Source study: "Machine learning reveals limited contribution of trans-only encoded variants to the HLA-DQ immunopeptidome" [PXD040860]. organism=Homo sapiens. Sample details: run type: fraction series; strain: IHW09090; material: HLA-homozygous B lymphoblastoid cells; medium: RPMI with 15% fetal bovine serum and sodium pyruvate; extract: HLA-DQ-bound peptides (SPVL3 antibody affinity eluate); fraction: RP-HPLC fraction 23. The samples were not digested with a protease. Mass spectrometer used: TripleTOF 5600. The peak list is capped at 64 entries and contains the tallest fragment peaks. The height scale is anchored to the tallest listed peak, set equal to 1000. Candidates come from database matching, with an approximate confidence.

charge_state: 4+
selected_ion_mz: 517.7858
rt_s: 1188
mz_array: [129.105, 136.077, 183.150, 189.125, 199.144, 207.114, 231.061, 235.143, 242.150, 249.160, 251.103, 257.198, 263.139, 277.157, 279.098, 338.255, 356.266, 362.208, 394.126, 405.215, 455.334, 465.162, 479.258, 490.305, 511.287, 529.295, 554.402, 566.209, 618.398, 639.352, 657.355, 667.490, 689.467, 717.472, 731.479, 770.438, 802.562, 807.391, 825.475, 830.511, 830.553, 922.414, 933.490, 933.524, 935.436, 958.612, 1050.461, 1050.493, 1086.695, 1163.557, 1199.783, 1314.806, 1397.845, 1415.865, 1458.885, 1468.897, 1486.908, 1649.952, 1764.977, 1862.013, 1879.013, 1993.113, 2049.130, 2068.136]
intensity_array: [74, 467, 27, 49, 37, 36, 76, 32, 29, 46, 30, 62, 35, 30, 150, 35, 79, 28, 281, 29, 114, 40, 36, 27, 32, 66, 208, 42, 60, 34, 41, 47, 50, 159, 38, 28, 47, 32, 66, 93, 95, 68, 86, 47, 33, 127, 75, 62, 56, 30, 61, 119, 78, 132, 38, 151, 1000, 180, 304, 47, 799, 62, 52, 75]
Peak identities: 189.125: y2 +LG | 807.391: y14(2+) | 257.198: b2 +KK | 356.266: b3 +V | 455.334: b4 +V | 554.402: b5 +V | 717.472: b6 +Y | 830.553: b7 +L | 958.612: b8 +Q | 1086.695: b9 +K | 1199.783: b10 +L | 1314.806: b11 +D | 1415.865: b12 +T | 1486.908: b13 +A | 1649.952: b14 +Y | 825.475: b14(2+) | 1764.977: b15 +D | 1993.113: b17 +DL | 338.255: b3-H2O | 1397.845: b12-H2O | 1468.897: b13-H2O | 1862.013: b16-H2O | 689.467: a6 | 2068.136: parent | 199.144: internal VV | 231.061: internal DD | 235.143: internal VY-CO | 242.150: internal LQ | 249.160: internal YL-CO | 251.103: internal YD-CO | 263.139: internal VY | 277.157: internal YL | 279.098: internal YD | 362.208: internal VVY | 394.126: internal YDD | 405.215: internal YLQ | 465.162: internal AYDD | 136.077: Imm-Y
Assignment: KKVVVYLQKLDTAYDDLG
Match probability: 99%
Formula: C95H154N22O29
Error: -5.4 ppm
Explained intensity: 70%
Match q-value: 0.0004
From protein: Dipeptidyl peptidase 1 (CTSC, P53634)
Protein positions: 62-79
Species: Homo sapiens